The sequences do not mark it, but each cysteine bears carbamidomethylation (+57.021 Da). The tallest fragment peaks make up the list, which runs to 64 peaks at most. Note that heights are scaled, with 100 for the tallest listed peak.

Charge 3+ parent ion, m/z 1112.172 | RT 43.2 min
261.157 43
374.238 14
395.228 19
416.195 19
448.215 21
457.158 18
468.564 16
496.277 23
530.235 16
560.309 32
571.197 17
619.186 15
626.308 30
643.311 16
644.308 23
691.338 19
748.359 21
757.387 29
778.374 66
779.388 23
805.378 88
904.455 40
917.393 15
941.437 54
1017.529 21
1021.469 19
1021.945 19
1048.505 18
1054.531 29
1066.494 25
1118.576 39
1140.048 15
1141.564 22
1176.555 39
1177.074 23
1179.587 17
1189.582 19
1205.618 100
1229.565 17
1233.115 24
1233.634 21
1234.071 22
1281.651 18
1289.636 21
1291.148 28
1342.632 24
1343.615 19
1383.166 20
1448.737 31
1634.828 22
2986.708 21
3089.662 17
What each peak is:
* 261.157 = y2 +NK
* 374.238 = y3 +L
* 560.309 = y5 +DA
* 691.338 = y6 +M
* 778.374 = y7 +S
* 941.437 = y8 +Y
* 1054.531 = y9 +L
* 1141.564 = y10 +S
* 1342.632 = y12 +NS
* 448.215 = b4
* 779.388 = b7 +LMS
* 1066.494 = b9 +TW
* 1179.587 = b10 +I
* 1048.505 = b9-H2O
* 457.158 = int(PDDE)
* 571.197 = int(PDDEN)
Candidate: NIYGLMSTWINPDDENENSSLYSMDALNK
Confidence: 90%
Molecular formula: C143H216N36O52S2; Matched intensity: 32%; Measured neutral mass: 3333.494 Da; Residues whose order the peaks leave open: N1-G4, L5-S7, T8-W9, N11-E17, N18-S19, D25-A26, N28-K29

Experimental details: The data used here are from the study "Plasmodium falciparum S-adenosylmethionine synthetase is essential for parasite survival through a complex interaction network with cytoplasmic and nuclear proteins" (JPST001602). Sample details: organism: Plasmodium falciparum; strain: NF54; extract: streptavidin pull-down of biotinylated proteins; method: nanoLC-MS/MS Orbitrap Exploris 480 DDA positive mode. Cleavage enzyme: trypsin. How were the ions fragmented? By HCD.